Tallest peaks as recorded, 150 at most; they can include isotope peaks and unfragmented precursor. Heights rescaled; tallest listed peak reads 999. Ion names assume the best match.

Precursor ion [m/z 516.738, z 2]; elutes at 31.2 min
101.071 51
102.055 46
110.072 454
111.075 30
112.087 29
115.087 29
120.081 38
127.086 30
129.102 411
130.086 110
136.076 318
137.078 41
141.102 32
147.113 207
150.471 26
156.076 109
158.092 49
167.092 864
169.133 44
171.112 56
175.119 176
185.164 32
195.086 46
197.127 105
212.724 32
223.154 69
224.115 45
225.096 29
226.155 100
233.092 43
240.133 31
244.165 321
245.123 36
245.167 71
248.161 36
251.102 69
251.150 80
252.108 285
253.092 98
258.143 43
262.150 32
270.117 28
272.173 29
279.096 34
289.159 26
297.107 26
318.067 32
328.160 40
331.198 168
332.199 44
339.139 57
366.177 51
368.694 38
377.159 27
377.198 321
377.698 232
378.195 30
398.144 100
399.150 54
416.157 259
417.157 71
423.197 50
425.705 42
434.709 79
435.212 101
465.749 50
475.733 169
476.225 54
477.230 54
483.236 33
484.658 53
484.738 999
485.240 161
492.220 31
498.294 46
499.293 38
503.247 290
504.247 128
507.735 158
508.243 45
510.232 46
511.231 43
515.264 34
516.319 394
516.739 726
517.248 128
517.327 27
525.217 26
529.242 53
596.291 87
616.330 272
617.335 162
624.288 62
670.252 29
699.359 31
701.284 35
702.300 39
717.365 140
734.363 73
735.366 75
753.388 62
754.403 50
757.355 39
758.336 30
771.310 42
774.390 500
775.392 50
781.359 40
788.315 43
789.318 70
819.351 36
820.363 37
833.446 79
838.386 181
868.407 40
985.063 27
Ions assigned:
  175.119 y1+
  262.150 y2+
  508.243 y4+
  781.359 y6+
  838.386 y7+
  252.108 b2+
  339.139 b3+
  525.217 b4+
  624.288 b5+
  771.310 b6+
  158.092 y1-NH3+
  245.123 y2-NH3+
  717.365 y6-CH4SO+
  774.390 y7-CH4SO+
  820.363 y7-H2O+
  377.159 b6-H2O++
  167.092 a1+
  224.115 a2+
  596.291 a5+
  484.738 prec-CH4SO++
  507.735 prec-H2O++
  110.072 H immonium
  112.087 R-NH3 immonium
  111.075 H immonium M+1
  485.240 prec-CH4SO++ M+1
  775.392 y7-CH4SO+ M+1
ID: H[Carbamidomethyl]GSWVM[Oxidation]SR, probability 65% or [Carbamidomethyl]-HGSWVM[Oxidation]SR, probability 10%
Neutral mass: 1031.461 Da

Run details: The sample was taken from Mus musculus. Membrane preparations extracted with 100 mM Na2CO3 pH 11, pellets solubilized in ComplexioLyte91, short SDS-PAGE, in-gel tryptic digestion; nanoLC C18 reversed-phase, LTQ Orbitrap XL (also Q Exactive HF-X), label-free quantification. The sample: genotype: wild type; material: lung; extract: integral membrane fraction (carbonate-extracted); time: adult. Digestion: trypsin.